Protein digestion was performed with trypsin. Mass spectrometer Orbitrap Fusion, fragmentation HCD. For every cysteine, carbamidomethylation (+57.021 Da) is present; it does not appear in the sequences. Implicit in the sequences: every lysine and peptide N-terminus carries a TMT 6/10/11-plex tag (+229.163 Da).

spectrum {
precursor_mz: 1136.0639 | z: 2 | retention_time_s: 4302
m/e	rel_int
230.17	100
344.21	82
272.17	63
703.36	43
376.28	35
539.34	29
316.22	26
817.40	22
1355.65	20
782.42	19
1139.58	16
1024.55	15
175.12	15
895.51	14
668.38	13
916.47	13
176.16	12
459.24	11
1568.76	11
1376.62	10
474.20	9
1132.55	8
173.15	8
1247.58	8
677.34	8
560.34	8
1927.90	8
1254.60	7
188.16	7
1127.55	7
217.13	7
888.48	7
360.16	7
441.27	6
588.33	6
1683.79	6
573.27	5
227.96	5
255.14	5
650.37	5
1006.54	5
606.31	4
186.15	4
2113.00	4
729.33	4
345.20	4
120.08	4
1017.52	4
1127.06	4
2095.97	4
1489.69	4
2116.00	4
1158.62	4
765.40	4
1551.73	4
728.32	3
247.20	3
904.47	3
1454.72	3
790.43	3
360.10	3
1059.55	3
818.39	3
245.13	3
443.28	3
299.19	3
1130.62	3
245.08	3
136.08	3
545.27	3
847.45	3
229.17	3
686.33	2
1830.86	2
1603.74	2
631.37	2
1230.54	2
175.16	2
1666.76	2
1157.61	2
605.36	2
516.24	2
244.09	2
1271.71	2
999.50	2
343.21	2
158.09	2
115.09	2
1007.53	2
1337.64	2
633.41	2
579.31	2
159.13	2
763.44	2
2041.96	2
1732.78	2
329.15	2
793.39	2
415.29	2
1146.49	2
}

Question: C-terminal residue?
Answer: That is lysine (K).

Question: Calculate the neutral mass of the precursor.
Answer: That works out to 2270.113 Da: (m/z − 1.00728) × 2.

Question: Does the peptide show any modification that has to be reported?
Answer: None.

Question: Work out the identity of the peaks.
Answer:
y1 +K	376.28
y2 +Y	539.34
y3 +E	668.38
y4 +N	782.42
y5 +L	895.51
y6 +E	1024.55
y7 +D	1139.58
y8 +D	1254.60
y9 +T	1355.65
y10 +V	1454.72
y11 +N	1568.76
y12 +D	1683.79
y13 +F	1830.86
y14 +P	1927.90
b1 +N	344.21
b2 +P	441.27
b3 +F	588.33
b4 +D	703.36
b5 +N	817.40
b6 +V	916.47
b7 +T	1017.52
b8 +D	1132.55
b9 +D	1247.58
b10 +E	1376.62
b11 +L	1489.69
b12 +N	1603.74
b13 +E	1732.78
y3-H2O	650.37
y4-NH3	765.40
y6-H2O	1006.54
y6-NH3	1007.53
y9-H2O	1337.64
y11-NH3	1551.73
y12-NH3	1666.76
b4-NH3	686.33
b9-NH3	1230.54
a1	316.22
a3	560.34
a6	888.48
precursor-H2O(2+)	1127.06
precursor-NH3(2+)	1127.55
internal PF-CO	217.13
internal NE	244.09
internal DE	245.08
internal PF	245.13
internal DNV	329.15
internal DDE	360.10
internal PFD	360.16
internal PFDN	474.20
internal PFDNV	573.27
imm(F)	120.08
imm(Y)	136.08
intact tag	230.17

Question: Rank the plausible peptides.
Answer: NPFDNVTDDELNEYK - 99%

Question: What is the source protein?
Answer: Protein hu-li tai shao (hts, Q02645), residues 580 to 594; the same sequence is also encoded elsewhere (other genes: 3).

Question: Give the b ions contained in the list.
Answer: b1, b2, b3, b4, b5, b6, b7, b8, b9, b10, b11, b12 and b13.

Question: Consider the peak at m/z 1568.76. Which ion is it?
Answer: The peak at m/z 1568.76 is assigned to y11, which represents the last 11 residues (NVTDDELNEYK), charge 1+.